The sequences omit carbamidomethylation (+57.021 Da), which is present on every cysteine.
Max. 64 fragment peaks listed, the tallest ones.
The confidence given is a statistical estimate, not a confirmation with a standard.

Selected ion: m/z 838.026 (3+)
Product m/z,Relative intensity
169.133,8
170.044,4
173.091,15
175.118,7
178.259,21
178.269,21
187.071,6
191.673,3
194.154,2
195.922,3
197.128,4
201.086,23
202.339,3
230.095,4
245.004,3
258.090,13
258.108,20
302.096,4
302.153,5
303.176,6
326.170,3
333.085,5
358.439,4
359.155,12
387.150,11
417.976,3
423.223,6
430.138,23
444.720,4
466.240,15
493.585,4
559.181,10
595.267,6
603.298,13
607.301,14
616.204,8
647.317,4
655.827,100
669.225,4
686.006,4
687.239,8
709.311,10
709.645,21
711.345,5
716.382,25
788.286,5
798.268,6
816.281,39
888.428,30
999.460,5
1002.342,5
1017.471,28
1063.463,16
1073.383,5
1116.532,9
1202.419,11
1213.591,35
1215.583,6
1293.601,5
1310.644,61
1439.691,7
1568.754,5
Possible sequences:
1. AEGEPCGDEGAEPPVEGDIHYQR: very high, 99%
PTMs: only the fixed ones
Formula: C104H154N30O41S
Bond coverage: 16 of 22
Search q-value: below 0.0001
Source protein: Vesicular inhibitory amino acid transporter (SLC32A1, A0A8I5N7P4)
Neutral mass: 2511.056 Da
Fragment annotation: 655.827 -> y11++ | 1310.644 -> y11+ | 816.281 -> b8+ | 1213.591 -> y10+ | 888.428 -> y7+ | 1017.471 -> y8+ | 716.382 -> y5+ | 201.086 -> b2+ | 430.138 -> internal PCGD | 258.108 -> b3+ | 1063.463 -> y19++ | 173.091 -> a2+ | 466.240 -> y3+ | 607.301 -> y10++ | 258.090 -> internal PC | 603.298 -> y4+ | 359.155 -> a4+ | 1202.419 -> b12+ | 387.150 -> b4+ | 559.181 -> internal PCGDE | 1116.532 -> y9+ | 169.133 -> internal PV-CO | 616.204 -> internal PCGDEG | 175.118 -> y1+ | 1439.691 -> y12+ | 187.071 -> internal EG | 798.268 -> b8-H2O+ | 595.267 -> internal PPVEGD | 303.176 -> y2+ | 423.223 -> internal EPPV | 788.286 -> a8+ | 302.153 -> y4++ | 333.085 -> internal CGD | 1002.342 -> b10+ | 1073.383 -> b11+ | 711.345 -> y12-H2O++ | 999.460 -> y8-H2O+ | 230.095 -> internal PC-CO | 197.128 -> internal PV | 647.317 -> y11-NH3++ | 444.720 -> y7++ | 302.096 -> internal GDE | 326.170 -> internal PVE

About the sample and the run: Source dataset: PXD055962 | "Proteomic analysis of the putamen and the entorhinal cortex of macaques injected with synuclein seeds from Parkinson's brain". Conditions of this sample: organism: Papio (baboon). Digestion protease: trypsin. Instrument used: Orbitrap Fusion Lumos. Fragmentation used: HCD.